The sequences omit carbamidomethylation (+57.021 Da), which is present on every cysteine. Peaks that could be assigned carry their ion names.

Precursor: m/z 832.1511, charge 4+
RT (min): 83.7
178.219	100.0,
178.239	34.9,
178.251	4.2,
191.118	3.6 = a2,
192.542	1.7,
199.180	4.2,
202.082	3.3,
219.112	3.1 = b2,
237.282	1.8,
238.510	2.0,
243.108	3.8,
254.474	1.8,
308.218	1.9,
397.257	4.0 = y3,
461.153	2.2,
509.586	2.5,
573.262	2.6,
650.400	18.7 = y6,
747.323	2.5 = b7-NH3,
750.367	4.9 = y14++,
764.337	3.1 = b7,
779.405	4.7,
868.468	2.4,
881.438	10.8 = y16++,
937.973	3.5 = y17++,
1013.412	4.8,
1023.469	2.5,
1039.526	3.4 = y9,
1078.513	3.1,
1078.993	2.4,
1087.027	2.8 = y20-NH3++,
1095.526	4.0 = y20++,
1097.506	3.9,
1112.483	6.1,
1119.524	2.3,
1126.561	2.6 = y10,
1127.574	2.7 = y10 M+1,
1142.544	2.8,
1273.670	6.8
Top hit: AFMNSNVQMINNSIVYNSTASHHDPGVHLK
Est. probability: 90%
Mods: none
Elemental formula: C143H221N43O45S2
Calculated mass: 3324.5768 Da
Intensity explained: 25%
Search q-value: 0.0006
Measured neutral mass: 3324.575 Da
Stretches of unproven order: A1-F2, M3-V7, Q8-I10, N11-S13, V15-Y16, N17-A20, H22-D24, P25-V27, H28-K30

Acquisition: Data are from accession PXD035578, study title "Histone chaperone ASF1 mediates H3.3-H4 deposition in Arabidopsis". The specimen is from Arabidopsis thaliana. Sample details: strain: Col-0; method: IP-MS, 140 min gradient, Orbitrap. Cleaved with trypsin. Ion dissociation was performed by HCD.